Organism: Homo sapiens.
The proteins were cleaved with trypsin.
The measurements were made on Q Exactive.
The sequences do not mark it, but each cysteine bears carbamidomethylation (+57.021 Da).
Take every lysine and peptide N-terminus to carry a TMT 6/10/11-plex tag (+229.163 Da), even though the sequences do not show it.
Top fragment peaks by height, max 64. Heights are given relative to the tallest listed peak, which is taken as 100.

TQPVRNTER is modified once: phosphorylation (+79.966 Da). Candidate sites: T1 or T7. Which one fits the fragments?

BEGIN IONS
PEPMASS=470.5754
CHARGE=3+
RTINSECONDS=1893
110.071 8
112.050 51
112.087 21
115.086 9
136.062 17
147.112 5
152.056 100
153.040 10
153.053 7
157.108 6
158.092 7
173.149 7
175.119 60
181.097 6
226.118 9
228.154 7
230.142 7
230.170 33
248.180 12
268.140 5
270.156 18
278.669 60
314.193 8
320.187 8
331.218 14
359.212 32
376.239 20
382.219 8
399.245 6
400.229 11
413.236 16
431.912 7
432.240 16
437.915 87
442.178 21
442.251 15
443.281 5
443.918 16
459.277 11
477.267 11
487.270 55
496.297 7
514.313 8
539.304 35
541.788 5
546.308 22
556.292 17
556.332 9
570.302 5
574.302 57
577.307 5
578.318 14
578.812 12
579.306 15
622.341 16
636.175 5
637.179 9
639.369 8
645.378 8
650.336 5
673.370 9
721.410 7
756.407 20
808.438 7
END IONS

Result: site T7, TQPVRNT(ph)ER. There is a fit between b1 at 331.218, b2 at 459.277 and b3 at 556.332 and T7, and none between b1 at 331.218, b2 at 459.277 and b3 at 556.332 and T1.

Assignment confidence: very likely
What each peak is:
m/z 437.915: precursor-H3PO4^3
m/z 175.119: y1
m/z 539.304: b3-NH3
m/z 230.170: cleaved tag
m/z 112.087: immonium R-NH3
m/z 756.407: y6-H3PO4
m/z 442.251: b2-NH3
m/z 331.218: b1
m/z 459.277: b2
m/z 556.332: b3
m/z 158.092: y1-NH3
m/z 157.108: y1-H2O